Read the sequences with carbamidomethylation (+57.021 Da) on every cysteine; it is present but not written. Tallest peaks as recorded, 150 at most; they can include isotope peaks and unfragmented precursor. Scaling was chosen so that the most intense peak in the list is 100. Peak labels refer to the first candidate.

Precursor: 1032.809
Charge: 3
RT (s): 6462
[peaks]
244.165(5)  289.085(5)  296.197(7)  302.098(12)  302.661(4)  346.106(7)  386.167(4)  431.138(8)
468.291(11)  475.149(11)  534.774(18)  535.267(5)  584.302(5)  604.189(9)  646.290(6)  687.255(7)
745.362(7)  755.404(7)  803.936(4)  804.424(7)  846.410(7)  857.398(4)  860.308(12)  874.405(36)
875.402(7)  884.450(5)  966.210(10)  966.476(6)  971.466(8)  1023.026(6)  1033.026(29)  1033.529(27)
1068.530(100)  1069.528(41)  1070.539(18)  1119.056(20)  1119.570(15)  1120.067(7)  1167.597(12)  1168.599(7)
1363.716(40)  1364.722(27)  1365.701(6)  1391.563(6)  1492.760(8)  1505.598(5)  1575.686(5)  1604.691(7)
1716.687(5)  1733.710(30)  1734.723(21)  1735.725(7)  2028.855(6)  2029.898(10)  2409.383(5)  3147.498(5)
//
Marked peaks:
ion	m/z
y4	468.291
y7	755.404
y8	884.450
y9	971.466
y10	1068.530
y10++	534.774
y11	1167.597
y11++	584.302
y13	1363.716
y14	1492.760
y21++	1119.056
b2	289.085
b3	346.106
b4	475.149
b5	604.189
b7	860.308
b12	1391.563
b13	1505.598
b15	1733.710
b15-NH3	1716.687
int. PVV	296.197
int. DGE	302.098
int. EQQ	386.167
int. DGEE	431.138
int. PPHEAN	646.290
y10 13C	1069.528
y10 13C2	1070.539
y11 13C	1168.599
y13 13C	1364.722
b15 13C	1734.723
b15 13C2	1735.725
Candidate peptides:
- [+42.0106]-MDGEEQQPPHEANVEPVVPSEASEPVPR (99%)
Elemental formula: C131H202N36O49S
Calculated monoisotopic mass: 3095.4142 Da
Share of listed intensity explained: 67%
Bond coverage: 15 of 27
Source protein: TraB domain-containing protein (TRABD, Q9H4I3)
Location: 1-28
Species: Homo sapiens

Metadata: The study covers Homo sapiens and Mus musculus. Protease used: trypsin. Acquisition was done on Q Exactive.